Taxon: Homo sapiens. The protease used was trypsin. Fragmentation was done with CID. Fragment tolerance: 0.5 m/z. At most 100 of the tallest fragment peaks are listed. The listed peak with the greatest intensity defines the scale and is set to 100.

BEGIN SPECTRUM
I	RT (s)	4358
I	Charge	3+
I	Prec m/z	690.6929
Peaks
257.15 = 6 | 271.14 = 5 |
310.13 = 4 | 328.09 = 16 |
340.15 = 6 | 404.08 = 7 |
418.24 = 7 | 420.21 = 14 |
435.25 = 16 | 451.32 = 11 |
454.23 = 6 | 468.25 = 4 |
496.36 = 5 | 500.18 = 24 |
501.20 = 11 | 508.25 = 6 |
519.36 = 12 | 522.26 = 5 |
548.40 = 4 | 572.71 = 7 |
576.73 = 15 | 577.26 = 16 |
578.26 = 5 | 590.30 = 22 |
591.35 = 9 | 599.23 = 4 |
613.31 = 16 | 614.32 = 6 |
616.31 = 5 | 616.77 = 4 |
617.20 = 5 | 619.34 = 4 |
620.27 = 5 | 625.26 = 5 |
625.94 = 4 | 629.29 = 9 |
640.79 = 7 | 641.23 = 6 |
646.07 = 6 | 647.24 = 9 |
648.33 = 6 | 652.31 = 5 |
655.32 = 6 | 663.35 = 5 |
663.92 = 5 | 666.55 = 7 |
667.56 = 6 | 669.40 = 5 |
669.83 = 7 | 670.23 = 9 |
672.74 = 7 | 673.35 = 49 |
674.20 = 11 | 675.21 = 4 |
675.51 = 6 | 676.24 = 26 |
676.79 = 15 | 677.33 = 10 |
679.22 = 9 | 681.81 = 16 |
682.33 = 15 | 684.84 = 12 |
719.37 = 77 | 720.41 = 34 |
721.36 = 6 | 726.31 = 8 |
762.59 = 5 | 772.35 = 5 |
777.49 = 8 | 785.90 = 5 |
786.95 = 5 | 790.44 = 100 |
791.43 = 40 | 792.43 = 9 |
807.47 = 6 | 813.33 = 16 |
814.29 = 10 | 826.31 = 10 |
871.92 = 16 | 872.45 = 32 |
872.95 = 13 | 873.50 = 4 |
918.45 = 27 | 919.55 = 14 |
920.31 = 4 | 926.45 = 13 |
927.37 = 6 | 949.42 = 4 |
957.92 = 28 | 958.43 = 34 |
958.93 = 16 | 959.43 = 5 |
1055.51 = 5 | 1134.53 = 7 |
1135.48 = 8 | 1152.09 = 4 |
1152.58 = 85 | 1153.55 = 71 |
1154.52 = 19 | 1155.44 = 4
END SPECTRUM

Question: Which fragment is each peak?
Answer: 271.14 [y2 +DH], 328.09 [y3 +G], 500.18 [y5 +GD], 613.31 [y6 +L], 726.31 [y7 +L], 813.33 [y8 +S], 926.45 [y9 +L], 1055.51 [y10 +E], 1152.58 [y11 +P], 577.26 [y11^2], 918.45 [b6], 629.29 [b9^2 +PEL], 673.35 [b10^2 +S], 785.90 [b12^2 +LL], 872.45 [b14^2 +GD], 958.43 [b16^2 +GD], 310.13 [y3-H2O], 519.36 [y10-H2O^2], 684.84 [precursor-H2O^3], 614.32 [y6 isotope], 814.29 [y8 isotope], 919.55 [b6 isotope], 927.37 [y9 isotope], 1153.55 [y11 isotope]

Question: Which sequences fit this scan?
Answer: DVAEAK[TMTpro]PELSLLGDGDH (0.99)

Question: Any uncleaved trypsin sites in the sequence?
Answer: Count: 0.

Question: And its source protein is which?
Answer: Isoamyl acetate-hydrolyzing esterase 1 homolog (IAH1, Q2TAA2), residues 232 to 248.

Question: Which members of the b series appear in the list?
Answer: b6, b9, b10, b12, b14 and b16.